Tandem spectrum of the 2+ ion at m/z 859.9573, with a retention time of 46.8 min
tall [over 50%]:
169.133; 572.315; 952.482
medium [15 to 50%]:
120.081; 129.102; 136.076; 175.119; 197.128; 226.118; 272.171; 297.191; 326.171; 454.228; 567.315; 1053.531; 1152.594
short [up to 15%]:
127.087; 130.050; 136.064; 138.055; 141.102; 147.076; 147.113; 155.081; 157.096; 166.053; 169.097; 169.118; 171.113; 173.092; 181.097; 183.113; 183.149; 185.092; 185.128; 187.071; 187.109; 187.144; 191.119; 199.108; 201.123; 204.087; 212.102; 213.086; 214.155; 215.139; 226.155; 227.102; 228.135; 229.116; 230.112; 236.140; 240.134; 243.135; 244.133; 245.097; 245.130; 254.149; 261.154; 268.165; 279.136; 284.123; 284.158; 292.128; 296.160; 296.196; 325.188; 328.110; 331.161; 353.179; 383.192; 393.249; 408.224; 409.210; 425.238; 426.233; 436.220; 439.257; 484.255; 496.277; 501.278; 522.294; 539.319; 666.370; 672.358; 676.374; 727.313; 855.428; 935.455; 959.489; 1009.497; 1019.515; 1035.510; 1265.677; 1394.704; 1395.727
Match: AGPVELVTPPADAPAGTR (99%)
Chemical formula: C75H123N21O25 | Precursor mass error: +0.1 ppm | Intensity explained: 49% | Order not shown by the fragments: A1-P3, P10-D12, P14-T17
What each peak is: y1 (175.12), y5 (501.28), y6 (572.32), y9 (855.43), y10 (952.48), y11 (1053.53), y12 (1152.59), y13 (1265.68), y14 (1394.70), b3 (226.12), b4 (325.19), b5 (454.23), b6 (567.32), b7 (666.37), y5-17 (484.26), y10-17 (935.46), y11-18 (1035.51), b5-18 (436.22), a4 (297.19), a5 (426.23), a6 (539.32), internal AGT-18 (212.10), internal AGT (230.11), internal APA (240.13), internal GPV (254.15), internal PAD (284.12), internal TPP (296.16), internal PVE (326.17), internal GPVE (383.19), internal PVEL (439.26)

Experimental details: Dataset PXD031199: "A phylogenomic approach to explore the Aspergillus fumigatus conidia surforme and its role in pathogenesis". Conditions of this sample: material: conidial surface peptides (trypsin shaving); medium: potato dextrose agar. The peptides come from proteins digested with trypsin. Note that the instrument was Q Exactive HF.